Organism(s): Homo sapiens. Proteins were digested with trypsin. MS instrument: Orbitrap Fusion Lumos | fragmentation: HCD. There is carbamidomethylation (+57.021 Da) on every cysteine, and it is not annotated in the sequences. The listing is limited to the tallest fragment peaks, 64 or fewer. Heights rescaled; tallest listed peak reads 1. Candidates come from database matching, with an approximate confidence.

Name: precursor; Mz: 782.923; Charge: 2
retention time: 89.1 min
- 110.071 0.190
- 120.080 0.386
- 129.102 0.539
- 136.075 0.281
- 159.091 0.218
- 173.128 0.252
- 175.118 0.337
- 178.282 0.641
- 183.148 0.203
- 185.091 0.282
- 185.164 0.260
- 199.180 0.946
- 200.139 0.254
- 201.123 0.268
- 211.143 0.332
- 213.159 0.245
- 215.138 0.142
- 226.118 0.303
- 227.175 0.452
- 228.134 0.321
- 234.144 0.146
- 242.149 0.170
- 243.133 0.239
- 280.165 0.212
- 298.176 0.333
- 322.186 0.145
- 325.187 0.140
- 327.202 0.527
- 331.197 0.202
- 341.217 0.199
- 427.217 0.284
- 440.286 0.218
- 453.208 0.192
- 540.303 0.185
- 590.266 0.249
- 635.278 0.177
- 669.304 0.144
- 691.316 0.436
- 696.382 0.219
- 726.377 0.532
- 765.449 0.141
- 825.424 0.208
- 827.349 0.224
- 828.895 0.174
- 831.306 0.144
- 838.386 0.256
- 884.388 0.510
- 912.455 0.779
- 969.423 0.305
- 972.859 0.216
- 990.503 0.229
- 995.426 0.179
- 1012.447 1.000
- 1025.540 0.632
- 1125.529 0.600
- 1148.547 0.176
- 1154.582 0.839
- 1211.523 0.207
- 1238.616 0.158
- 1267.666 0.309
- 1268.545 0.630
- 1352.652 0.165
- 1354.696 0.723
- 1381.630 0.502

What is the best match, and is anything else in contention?
1. LPSLELSEFQVFR	very strong

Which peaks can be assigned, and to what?
1154.582 y9 | 912.455 y7 | 1354.696 y11 | 1025.540 y8 | 726.377 y12^2 | 120.080 imm(F) | 175.118 y1 | 298.176 b3 | 211.143 b2 | 1267.666 y10 | 427.217 int. PSLE | 696.382 y5 | 280.165 b3-H2O | 825.424 y6 | 183.148 a2 | 540.303 b5 | 322.186 y2